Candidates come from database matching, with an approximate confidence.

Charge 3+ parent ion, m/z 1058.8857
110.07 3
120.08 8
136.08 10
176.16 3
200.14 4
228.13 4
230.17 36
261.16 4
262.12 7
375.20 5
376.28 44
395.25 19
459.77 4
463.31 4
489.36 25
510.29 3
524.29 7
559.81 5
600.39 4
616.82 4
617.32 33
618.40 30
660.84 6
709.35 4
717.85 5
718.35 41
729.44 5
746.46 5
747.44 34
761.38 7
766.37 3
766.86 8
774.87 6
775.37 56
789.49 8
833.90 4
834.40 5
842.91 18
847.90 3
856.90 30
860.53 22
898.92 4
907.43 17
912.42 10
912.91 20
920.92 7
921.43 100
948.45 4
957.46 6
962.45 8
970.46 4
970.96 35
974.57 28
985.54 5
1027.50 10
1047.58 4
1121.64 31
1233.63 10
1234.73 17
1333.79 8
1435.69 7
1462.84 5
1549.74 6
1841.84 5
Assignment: [+229.1629]-SK[+229.1629]DEEADSDNYEVLFNLEELK[+229.1629] (confident, 99%)
Mods: a TMT 6/10/11-plex tag on the N-terminus, a TMT 6/10/11-plex tag on K2 and a TMT 6/10/11-plex tag on K21
Formula: C131[13C]12H223N28[15N]3O49
Error: +4.0 ppm
Matched intensity: 88%
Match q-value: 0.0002
Source protein: Prolyl endopeptidase-like (Prepl, Q5HZA6)
Species: Rattus norvegicus
Stretches of unproven order: S1-K2
Ions assigned: {"y1": 376.28, "y2": 489.36, "y3": 618.40, "y4": 747.44, "y5": 860.53, "y6": 974.57, "y7": 1121.64, "y8": 1234.73, "y9": 1333.79, "y10": 1462.84, "y19³⁺": 834.40, "b3": 789.49, "b3²⁺": 395.25, "b4²⁺": 459.77, "b5": 1047.58, "b5²⁺": 524.29, "b6²⁺": 559.81, "b7": 1233.63, "b7²⁺": 617.32, "b8²⁺": 660.84, "b9": 1435.69, "b9²⁺": 718.35, "b10": 1549.74, "b10²⁺": 775.37, "b11²⁺": 856.90, "b12": 1841.84, "b12²⁺": 921.43, "b13²⁺": 970.96, "b14²⁺": 1027.50, "y3-H2O": 600.39, "y4-H2O": 729.44, "b9-H2O²⁺": 709.35, "b10-H2O²⁺": 766.37, "b10-NH3²⁺": 766.86, "b11-H2O²⁺": 847.90, "b12-H2O²⁺": 912.42, "b12-NH3²⁺": 912.91, "b13-NH3²⁺": 962.45, "int. NL-CO": 200.14, "int. NL": 228.13, "int. LF": 261.16, "int. FN": 262.12, "int. LFN": 375.20, "imm. F": 120.08, "imm. Y": 136.08, "tag ion": 230.17}

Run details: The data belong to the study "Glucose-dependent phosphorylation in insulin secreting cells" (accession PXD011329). Sampled organism(s): Rattus norvegicus. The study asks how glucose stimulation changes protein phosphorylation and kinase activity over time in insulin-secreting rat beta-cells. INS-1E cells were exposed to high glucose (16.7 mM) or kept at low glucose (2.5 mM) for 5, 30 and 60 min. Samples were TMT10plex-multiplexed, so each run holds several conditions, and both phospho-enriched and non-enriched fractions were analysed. Recorded for this sample: strain: INS-1E; material: cell lysate; medium: Krebs-Ringer bicarbonate HEPES buffer; extract: TiO2 phosphopeptide-enriched; multiplexed conditions: high glucose 16.7 mM and low glucose 2.5 mM at 5, 30 and 60 min. The protein sample was treated with trypsin for digestion. Mass spectrometer: LTQ Orbitrap Elite.